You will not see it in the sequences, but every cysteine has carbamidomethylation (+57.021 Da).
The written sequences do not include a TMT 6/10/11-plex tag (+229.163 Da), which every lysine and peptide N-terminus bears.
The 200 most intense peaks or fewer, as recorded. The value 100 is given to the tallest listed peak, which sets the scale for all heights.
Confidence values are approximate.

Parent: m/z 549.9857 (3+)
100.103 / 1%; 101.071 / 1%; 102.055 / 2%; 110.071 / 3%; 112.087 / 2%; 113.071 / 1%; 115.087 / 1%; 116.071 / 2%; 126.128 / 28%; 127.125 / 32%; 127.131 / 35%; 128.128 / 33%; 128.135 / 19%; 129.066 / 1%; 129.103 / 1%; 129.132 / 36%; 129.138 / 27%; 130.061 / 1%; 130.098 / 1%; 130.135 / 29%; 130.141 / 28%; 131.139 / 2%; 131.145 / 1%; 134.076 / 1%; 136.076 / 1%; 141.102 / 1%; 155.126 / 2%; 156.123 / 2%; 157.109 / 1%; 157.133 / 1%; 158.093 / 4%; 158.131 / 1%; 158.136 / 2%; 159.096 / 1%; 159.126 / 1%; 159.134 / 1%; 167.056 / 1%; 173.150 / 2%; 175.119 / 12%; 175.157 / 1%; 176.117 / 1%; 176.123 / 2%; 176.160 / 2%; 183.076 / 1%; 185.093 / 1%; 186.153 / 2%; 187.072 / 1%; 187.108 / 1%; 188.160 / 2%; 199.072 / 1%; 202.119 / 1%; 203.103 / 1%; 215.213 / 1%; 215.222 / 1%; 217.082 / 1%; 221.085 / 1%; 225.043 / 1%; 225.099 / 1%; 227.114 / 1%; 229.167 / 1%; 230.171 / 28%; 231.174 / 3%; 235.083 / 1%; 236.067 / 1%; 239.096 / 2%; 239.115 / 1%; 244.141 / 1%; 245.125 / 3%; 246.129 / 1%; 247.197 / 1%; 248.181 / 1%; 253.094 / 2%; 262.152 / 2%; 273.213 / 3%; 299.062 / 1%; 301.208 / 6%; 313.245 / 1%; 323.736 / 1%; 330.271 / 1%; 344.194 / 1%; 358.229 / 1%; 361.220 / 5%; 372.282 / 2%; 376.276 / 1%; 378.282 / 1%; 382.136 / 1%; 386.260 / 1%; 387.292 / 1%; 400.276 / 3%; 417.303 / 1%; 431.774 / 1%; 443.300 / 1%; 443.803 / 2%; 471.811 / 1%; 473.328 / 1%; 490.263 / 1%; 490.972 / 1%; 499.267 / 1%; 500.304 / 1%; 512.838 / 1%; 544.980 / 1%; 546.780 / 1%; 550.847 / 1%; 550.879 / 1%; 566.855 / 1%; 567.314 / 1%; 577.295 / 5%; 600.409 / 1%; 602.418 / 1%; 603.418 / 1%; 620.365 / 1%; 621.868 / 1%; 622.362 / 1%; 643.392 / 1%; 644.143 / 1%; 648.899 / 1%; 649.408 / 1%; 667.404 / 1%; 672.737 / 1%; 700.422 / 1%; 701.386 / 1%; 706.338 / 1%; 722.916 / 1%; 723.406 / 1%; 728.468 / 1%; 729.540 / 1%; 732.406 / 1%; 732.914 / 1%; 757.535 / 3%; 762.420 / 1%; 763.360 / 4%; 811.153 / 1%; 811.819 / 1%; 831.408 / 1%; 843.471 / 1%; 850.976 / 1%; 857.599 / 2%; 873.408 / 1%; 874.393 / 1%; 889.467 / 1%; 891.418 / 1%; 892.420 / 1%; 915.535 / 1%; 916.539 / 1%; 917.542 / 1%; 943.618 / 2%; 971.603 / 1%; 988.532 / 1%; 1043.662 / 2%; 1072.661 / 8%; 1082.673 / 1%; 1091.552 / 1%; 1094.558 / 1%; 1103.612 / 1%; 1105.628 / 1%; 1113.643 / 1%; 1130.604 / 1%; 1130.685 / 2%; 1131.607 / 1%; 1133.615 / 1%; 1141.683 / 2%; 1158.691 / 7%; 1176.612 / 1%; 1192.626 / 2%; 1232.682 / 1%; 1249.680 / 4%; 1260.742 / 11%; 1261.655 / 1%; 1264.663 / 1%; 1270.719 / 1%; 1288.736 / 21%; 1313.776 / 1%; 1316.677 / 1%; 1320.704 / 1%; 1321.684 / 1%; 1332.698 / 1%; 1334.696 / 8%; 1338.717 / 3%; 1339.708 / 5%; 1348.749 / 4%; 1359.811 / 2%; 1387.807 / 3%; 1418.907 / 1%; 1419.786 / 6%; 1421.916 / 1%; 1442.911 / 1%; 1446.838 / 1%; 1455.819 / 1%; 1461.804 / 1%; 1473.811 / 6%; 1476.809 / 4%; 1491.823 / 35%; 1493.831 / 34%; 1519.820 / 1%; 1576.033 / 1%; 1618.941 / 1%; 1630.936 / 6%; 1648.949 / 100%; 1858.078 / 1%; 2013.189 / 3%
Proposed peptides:
- AVKQGESEVSR, probability 0.99
Mods: only the fixed ones
Precursor error: -0.3 ppm
Share of listed intensity explained: 51%
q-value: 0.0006
Protein match: Cytoskeleton-associated protein 4 (CKAP4, Q07065)
Residues: 189-199
Observed mass: 1646.935 Da
Ion assignments: 129.132 [reporter ion]; 127.131 [reporter ion]; 128.128 [reporter ion]; 127.125 [reporter ion]; 130.135 [reporter ion]; 126.128 [reporter ion]; 230.171 [tag ion]; 130.141 [reporter ion]; 129.138 [reporter ion]; 128.135 [reporter ion]; 175.119 [y_1]; 1158.691 [b_7]; 301.208 [b_1]; 361.220 [y_3]; 577.295 [y_5]; 158.093 [y_1-NH3]; 763.360 [y_7]; 757.535 [b_3]; 400.276 [b_2]; 245.125 [y_2-NH3]; 231.174 [tag ion iso1]; 273.213 [a_1]; 112.087 [immonium R-NH3]; 131.139 [reporter ion]; 102.055 [immonium E]; 262.152 [y_2]; 372.282 [a_2]; 176.123 [y_1 iso1]; 131.145 [reporter ion]; 1455.819 [b_10-H2O]; 729.540 [a_3]; 892.420 [y_8 iso1]; 471.811 [b_5++]; 344.194 [y_3-NH3]; 891.418 [y_8]; 101.071 [immonium Q]; 443.300 [b_4++]; 706.338 [y_6]; 246.129 [y_2-NH3 iso1]; 157.109 [y_1-H2O]; 490.263 [y_4]; 874.393 [y_8-NH3]; 244.141 [y_2-H2O]; 159.096 [y_1-NH3 iso1]; 873.408 [y_8-H2O]

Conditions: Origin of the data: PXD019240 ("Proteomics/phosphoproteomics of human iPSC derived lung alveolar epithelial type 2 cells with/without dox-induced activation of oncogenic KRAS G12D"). Organism(s): Homo sapiens. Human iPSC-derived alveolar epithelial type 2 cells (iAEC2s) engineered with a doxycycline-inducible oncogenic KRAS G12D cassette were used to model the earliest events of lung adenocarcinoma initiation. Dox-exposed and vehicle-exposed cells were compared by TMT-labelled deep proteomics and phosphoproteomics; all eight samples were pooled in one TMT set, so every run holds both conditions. Sample conditions: strain: iPSC line with NKX2-1 GFP and SFTPC tdTomato reporters; material: iPSC-derived alveolar epithelial type 2 cells; genotype: doxycycline-inducible KRAS G12D in AAVS1; extract: whole proteome; tmt mix: doxycycline vs vehicle. Protein cleavage by trypsin. Measurements were performed with Q Exactive HF-X as the instrument. Fragment m/z values are singly charged equivalents where a charge could be assigned, and as recorded otherwise.